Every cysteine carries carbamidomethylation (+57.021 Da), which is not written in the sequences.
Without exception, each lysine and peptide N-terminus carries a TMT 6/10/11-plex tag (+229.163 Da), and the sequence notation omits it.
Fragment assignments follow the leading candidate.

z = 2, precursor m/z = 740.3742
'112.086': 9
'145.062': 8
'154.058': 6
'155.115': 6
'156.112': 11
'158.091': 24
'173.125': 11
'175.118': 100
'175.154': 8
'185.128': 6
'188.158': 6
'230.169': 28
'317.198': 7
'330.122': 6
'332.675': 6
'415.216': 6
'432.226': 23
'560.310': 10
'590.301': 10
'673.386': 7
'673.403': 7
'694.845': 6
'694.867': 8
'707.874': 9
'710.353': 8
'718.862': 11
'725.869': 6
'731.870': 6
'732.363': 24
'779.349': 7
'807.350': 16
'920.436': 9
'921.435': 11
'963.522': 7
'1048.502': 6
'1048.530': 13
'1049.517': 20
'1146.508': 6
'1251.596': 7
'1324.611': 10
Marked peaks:
  175.118 y1 +R
  560.310 y6
  673.403 y7 +I
  1048.530 y11
  317.198 b1 +S
  432.226 b2 +D
  590.301 b4 +GT
  807.350 b6 +GC
  920.436 b7 +I
  1048.502 b9 +AG
  158.091 y1-NH3
  1146.508 y12-NH3
  731.870 precursor-NH3(2+)
  145.062 internal GS
  185.128 internal IA
  112.086 R-NH3 immonium
  230.169 cleaved tag
  921.435 b7 M+1
Best match: SDGTGCIAGGSIR (confidence 99%)
Modified residues: only the fixed ones
Cleavages seen: 7 of 12
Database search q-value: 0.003
Observed mass: 1478.734 Da
Cleavage: one end was not made by the enzyme

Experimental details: Conditions of this sample: organism: Haematococcus pluvialis; material: extracellular vesicles from culture medium; treatment: high light (350 µmol/m2/s) and sodium acetate (45 mM) stress; extract: exosome protein extraction kit, tryptic peptides; method: TMT labelling, HPLC fractionation, LC-MS/MS. Peptides were produced with trypsin as the protease.